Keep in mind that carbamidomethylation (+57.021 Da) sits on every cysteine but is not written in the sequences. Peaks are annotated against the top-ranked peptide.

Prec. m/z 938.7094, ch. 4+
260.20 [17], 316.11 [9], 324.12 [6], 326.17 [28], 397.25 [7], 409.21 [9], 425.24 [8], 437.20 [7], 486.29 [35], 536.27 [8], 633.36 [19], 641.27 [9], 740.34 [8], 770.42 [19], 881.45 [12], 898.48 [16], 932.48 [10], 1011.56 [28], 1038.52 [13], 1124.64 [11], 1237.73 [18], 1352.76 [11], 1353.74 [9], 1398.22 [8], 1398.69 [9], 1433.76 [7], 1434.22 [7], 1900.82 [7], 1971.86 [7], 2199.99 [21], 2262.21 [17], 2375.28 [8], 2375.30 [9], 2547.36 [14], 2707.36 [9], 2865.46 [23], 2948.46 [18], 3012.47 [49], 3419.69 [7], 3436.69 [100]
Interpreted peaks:
- y31, 3436.69
- y27, 3012.47
- y4, 486.29
- y8, 1011.56
- int(PDL), 326.17
- y26, 2865.46
- y6, 770.42
- y5, 633.36
- y10, 1237.73
- y20, 2262.21
- y2, 260.20
- y7, 898.48
- y23, 2547.36
- y7-NH3, 881.45
- y11, 1352.76
- y9, 1124.64
- b6, 641.27
- b3, 316.11
- y21, 2375.30
- y24, 2707.36
- int(PDLV), 425.24
- b7, 740.34
- y31-NH3, 3419.69
Peptide call: GEEPDLVM[+15.9949]ASCGDISTHESLAAIDLLLQHFPELK (confidence 99%)
Mods: oxidation on M8 | Molecular formula: C163H259N41O56S2 | Calculated monoisotopic mass: 3750.8121 Da | Precursor mass error: -1.0 ppm | Cleavages seen: 17 of 33 | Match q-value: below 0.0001 | Taxon: Sordaria macrospora

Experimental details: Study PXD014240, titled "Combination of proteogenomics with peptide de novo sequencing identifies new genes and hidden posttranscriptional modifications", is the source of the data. Species of origin: Sordaria macrospora. Proteins were digested with trypsin.